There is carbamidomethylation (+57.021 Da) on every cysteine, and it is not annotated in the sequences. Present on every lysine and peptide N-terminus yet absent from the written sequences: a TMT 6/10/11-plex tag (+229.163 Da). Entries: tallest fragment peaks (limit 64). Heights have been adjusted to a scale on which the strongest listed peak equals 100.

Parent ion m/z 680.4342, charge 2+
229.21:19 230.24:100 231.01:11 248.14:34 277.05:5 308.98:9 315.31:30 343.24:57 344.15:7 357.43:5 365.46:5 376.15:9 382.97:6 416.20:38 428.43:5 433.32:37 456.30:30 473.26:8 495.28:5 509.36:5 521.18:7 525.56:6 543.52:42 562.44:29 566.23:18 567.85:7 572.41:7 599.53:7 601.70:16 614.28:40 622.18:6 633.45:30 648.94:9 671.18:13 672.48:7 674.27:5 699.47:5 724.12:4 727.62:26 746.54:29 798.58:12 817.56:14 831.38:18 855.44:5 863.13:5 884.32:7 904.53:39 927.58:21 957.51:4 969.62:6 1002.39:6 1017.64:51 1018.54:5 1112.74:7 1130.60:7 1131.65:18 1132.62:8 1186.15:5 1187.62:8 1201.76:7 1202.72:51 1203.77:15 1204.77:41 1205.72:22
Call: ILSALAEGK (almost certain)
PTMs: only the fixed ones; Chemical formula: C56[13C]8H112N12[15N]2O17; Calculated mass: 1358.8539 Da; Explained intensity: 46%; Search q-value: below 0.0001; Protein's organism: Mus musculus; Residues the ladder does not order: none
Peak annotations:
229.21 19 unknown
230.24 100 unknown
231.01 11 unknown
248.14 34 unknown
277.05 5 unknown
308.98 9 unknown
315.31 30 a1
343.24 57 b1
344.15 7 unknown
357.43 5 unknown
365.46 5 unknown
376.15 9 y1
382.97 6 unknown
416.20 38 unknown
428.43 5 a2
433.32 37 y2
456.30 30 b2
473.26 8 unknown
495.28 5 unknown
509.36 5 y8^2
521.18 7 unknown
525.56 6 b3-18
543.52 42 b3
562.44 29 y3
566.23 18 unknown
567.85 7 unknown
572.41 7 unknown
599.53 7 unknown
601.70 16 unknown
614.28 40 b4
622.18 6 unknown
633.45 30 y4
648.94 9 unknown
671.18 13 unknown
672.48 7 unknown
674.27 5 unknown
699.47 5 a5
724.12 4 unknown
727.62 26 b5
746.54 29 y5
798.58 12 b6
817.56 14 y6
831.38 18 unknown
855.44 5 unknown
863.13 5 unknown
884.32 7 unknown
904.53 39 y7
927.58 21 b7
957.51 4 unknown
969.62 6 unknown
1002.39 6 unknown
1017.64 51 y8
1018.54 5 y8 M+1
1112.74 7 unknown
1130.60 7 unknown
1131.65 18 unknown
1132.62 8 unknown
1186.15 5 unknown
1187.62 8 unknown
1201.76 7 unknown
1202.72 51 unknown
1203.77 15 unknown
1204.77 41 unknown
1205.72 22 unknown

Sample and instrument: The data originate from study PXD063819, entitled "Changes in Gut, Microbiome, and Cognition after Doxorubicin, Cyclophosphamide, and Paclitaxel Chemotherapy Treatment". Sample: Mus musculus. The digesting enzyme was trypsin. Which instrument? Orbitrap Eclipse. Fragment tolerance: 0.5 m/z.